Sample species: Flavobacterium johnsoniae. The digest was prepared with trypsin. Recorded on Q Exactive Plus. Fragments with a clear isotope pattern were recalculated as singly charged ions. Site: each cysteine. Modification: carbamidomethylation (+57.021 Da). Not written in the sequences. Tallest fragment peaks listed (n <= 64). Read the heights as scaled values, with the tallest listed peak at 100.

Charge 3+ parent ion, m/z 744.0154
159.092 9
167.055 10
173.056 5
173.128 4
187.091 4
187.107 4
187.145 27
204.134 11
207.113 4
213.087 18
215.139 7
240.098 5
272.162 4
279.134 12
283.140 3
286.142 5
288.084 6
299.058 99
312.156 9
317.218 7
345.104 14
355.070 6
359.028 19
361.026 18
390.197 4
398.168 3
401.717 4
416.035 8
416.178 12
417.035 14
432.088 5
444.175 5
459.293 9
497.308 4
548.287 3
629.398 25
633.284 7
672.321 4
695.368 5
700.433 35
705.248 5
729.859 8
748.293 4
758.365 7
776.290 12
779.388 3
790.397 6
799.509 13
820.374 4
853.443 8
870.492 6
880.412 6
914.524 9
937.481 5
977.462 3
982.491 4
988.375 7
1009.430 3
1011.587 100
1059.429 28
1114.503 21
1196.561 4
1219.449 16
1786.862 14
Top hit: unassigned